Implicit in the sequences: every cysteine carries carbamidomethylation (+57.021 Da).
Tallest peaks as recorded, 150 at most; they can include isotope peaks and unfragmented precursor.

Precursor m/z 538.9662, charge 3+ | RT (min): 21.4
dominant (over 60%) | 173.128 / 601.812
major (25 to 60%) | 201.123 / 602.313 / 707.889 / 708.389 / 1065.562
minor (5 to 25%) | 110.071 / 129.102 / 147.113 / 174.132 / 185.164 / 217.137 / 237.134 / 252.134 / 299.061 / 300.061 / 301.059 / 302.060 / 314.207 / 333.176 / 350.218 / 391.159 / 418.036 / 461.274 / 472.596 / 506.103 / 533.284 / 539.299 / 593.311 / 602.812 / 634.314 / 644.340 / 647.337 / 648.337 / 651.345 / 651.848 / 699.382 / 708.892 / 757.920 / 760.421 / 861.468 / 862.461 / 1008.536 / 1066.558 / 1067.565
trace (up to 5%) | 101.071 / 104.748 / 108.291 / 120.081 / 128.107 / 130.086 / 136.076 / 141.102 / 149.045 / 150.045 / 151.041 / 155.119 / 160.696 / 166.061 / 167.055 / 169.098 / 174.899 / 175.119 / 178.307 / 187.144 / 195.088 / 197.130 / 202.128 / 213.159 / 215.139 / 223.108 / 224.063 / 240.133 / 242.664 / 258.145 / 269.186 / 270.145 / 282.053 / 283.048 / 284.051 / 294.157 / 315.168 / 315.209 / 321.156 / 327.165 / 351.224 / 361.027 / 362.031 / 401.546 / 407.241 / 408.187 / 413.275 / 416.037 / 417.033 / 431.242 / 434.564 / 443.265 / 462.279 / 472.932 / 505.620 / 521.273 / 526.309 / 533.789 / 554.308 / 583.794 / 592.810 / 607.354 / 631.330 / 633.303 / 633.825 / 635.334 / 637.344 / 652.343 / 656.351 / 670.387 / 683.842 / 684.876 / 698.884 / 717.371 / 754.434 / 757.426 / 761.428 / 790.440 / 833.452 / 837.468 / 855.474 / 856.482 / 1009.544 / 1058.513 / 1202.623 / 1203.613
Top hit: TVIVHGFTLGEKGEK (confidence 0.99)
Molecular formula: C73H119N19O22
Calculated monoisotopic mass: 1613.8777 Da
Error: -0.6 ppm
Explained intensity: 69%
Cleavages seen: 12 of 14
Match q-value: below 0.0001
From protein: Isoleucine--tRNA ligase, mitochondrial (IARS2, Q9NSE4)
Protein positions: 650-664
Taxon: Homo sapiens
Order not shown by the fragments: G10-E11, G13-E14
Assigned peaks:
imm(H)	110.071
imm(F)	120.081
y1-H2O	129.102
y1-NH3	130.086
y1	147.113
a2	173.128
a2 13C	174.132
VI-CO internal	185.164
TL-CO internal	187.144
HG internal	195.088
TL-H2O internal	197.130
b2	201.123
b2 13C	202.128
VI internal	213.159
TL internal	215.139
VH internal	237.134
y2-H2O	258.145
VHG internal	294.157
b3	314.207
y3-H2O	315.168
b3 13C	315.209
y3	333.176
IVH internal	350.218
IVH internal 13C	351.224
IVHG internal	407.241
b4	413.275
y8²⁺	431.242
y12³⁺	434.564
y4-H2O	443.265
y4	461.274
y4 13C	462.279
y10²⁺	533.284
y10²⁺ 13C	533.789
y11-H2O²⁺	592.810
y11²⁺	601.812
y11²⁺ 13C	602.313
y11²⁺ 13C2	602.812
b6	607.354
y6	647.337
y6 13C	648.337
y12²⁺	651.345
y12²⁺ 13C	651.848
y13-H2O²⁺	698.884
y13-NH3²⁺	699.382
y13²⁺	707.889
y13²⁺ 13C	708.389
y13²⁺ 13C2	708.892
b7	754.434
y14²⁺	757.426
y7	760.421
y7 13C	761.428
b8-H2O	837.468
b8	855.474
b8 13C	856.482
y8	861.468
y9	1008.536
y9 13C	1009.544
y10	1065.562
y10 13C	1066.558
y10 13C2	1067.565
y11	1202.623

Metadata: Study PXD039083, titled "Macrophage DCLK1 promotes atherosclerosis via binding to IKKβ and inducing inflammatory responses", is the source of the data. The material is from Homo sapiens. The sample: strain: HEK293T; material: cell lysate immunoprecipitate; genotype: Flag-DCLK1 overexpression; extract: co-immunoprecipitation. The peptides come from proteins digested with trypsin. Fragmentation by HCD; spectra measured on Q Exactive Plus.